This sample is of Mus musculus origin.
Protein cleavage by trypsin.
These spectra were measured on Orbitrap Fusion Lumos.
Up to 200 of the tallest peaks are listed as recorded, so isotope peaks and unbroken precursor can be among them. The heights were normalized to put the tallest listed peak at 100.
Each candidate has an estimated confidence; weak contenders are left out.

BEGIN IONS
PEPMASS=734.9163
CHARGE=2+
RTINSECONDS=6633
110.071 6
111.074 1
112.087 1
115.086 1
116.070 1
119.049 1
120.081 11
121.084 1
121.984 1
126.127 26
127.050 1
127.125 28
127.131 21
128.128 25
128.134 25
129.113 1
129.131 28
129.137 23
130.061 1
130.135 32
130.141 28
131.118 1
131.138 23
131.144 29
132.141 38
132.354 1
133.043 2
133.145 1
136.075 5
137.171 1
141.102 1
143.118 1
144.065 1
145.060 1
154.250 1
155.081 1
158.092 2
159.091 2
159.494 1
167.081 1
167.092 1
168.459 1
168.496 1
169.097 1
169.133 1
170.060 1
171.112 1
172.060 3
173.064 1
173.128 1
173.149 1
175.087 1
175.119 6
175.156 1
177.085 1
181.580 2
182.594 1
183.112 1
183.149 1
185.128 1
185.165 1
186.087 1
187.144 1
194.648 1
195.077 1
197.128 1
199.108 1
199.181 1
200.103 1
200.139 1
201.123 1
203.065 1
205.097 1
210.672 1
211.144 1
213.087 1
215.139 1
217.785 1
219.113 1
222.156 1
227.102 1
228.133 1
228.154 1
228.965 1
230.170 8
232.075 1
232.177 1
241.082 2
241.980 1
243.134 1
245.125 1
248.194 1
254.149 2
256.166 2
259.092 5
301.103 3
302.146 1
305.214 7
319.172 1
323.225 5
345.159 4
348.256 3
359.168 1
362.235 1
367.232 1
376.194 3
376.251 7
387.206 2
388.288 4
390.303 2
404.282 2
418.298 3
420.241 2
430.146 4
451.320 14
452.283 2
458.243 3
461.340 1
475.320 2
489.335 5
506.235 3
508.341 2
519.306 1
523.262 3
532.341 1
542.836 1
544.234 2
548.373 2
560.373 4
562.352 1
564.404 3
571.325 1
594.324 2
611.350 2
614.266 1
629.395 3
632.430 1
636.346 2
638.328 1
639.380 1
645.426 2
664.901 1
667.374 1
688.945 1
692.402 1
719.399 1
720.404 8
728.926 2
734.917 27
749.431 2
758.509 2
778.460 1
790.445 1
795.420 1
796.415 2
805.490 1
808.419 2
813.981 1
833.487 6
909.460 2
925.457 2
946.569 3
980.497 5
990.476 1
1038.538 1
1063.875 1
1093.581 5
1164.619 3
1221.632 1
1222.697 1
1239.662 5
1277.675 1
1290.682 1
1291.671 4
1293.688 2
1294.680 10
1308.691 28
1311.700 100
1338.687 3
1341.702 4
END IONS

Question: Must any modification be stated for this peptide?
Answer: Yes, as follows: a TMTpro tag on the N-terminus and carbamidomethylation on C4.

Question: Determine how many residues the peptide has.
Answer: 11 amino acid residues.

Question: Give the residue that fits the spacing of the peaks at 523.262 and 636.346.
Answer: The gap is 113.084, which matches leucine or isoleucine (L/I), residue mass 113.084.

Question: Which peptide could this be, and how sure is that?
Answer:
* [+304.2071]-AIAC[+57.0215]LLFGGSR (very strong)

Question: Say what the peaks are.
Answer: y1 at 175.119; y3 at 319.172; y4 at 376.194; y5 at 523.262; y6 at 636.346; y7 at 749.431; y8 at 909.460; y9 at 980.497; y10 at 1093.581; b1 at 376.251; b2 at 489.335; b3 at 560.373; b4 at 720.404; b5 at 833.487; b6 at 946.569; y1-NH3 at 158.092; y2-NH3 at 245.125; y3-NH3 at 302.146; y4-NH3 at 359.168; y5-NH3 at 506.235; a1 at 348.256; a2 at 461.340; a5 at 805.490; precursor²⁺ at 734.917; internal-IAC[+57.0215] at 345.159; internal-C[+57.0215]LL at 387.206; internal-IAC[+57.0215]L at 458.243; R-NH3 immonium at 112.087; F immonium at 120.081; R immonium at 129.113; C(cam) immonium at 133.043; intact tag at 305.214; reporter ion at 126.127; reporter ion at 127.125; reporter ion at 127.131; reporter ion at 128.128; reporter ion at 128.134; reporter ion at 129.131; reporter ion at 129.137; reporter ion at 130.135; reporter ion at 130.141; reporter ion at 131.138; reporter ion at 131.144; reporter ion at 132.141; reporter ion at 133.145; F immonium 13C at 121.084

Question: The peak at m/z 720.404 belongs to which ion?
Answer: It is b4 at m/z 720.404: the first 4 residues (AIAC), charge 1+.